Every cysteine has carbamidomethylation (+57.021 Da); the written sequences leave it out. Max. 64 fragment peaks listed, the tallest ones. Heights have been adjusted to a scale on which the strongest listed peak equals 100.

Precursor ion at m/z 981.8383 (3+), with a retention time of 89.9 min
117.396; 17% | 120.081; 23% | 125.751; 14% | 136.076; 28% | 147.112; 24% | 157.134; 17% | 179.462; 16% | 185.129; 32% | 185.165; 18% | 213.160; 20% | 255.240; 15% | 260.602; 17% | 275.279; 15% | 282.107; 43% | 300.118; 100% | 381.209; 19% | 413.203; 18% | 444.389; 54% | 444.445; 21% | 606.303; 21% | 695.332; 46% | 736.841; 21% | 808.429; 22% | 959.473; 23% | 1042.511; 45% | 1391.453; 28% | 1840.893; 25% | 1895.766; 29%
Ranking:
1. AIDSFTQTLVSNPSDLVLYALAENYAK (toss-up, 60%)
Neutral mass: 2942.493 Da
Fragment ions:
- immonium F, 120.08
- immonium Y, 136.08
- y_1, 147.11
- a_2, 157.13
- b_2, 185.13
- int(PSD-18), 282.11
- int(PSD), 300.12
- y_3, 381.21
- int(PSDL), 413.20
- y_6, 695.33
- y_7, 808.43
- b_9-18, 959.47
- y_9, 1042.51

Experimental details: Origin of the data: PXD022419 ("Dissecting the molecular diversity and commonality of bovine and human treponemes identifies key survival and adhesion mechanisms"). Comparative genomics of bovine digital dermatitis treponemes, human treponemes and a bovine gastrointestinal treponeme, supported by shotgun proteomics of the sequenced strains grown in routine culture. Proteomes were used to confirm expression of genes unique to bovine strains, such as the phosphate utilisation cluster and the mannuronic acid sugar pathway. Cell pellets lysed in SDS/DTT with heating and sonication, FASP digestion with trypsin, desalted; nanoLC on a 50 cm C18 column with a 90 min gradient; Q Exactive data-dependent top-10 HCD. Sample details: material: cell pellet. The proteins were cleaved with trypsin. The mass spectrometer used for acquisition was Q Exactive.